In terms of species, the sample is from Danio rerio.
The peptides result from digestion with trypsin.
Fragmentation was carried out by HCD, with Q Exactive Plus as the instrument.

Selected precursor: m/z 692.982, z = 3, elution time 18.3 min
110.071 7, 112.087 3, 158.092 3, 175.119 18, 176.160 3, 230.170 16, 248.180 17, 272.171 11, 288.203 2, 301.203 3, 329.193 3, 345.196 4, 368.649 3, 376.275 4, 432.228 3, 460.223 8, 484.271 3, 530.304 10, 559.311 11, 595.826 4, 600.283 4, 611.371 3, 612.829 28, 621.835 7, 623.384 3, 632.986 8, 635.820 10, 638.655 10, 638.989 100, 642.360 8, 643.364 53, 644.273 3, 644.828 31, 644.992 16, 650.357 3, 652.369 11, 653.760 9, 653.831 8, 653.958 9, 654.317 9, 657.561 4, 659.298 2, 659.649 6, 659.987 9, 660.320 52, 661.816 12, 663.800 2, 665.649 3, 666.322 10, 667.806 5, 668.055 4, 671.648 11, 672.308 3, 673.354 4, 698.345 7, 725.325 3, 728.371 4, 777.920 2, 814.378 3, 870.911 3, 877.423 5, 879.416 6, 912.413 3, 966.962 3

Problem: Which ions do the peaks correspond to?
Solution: 175.119: y1 | 288.203: y2 | 530.304: y4 | 559.311: y7(2+) | 345.196: b1 | 460.223: b2 | 659.298: b7(2+) | 158.092: y1-NH3 | 600.283: b4-H3PO4 | 725.325: b9-H3PO4(2+) | 432.228: a2 | 660.320: p-H3PO4(3+) | 671.648: p-CH4SO(3+) | 112.087: imm R-NH3 | 230.170: intact tag

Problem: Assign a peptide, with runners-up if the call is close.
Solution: {"(tmt)-DDAS(ph)M(ox)DK(tmt)DDNQIR": "99%"}

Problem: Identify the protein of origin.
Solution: R3H domain-containing protein 2 isoform X1 (r3hdm2, A0AC58JWM1), residues 259 to 271.

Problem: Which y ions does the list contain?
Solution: y1, y2, y4 and y7.

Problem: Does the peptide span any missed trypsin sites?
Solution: 1, located after K7.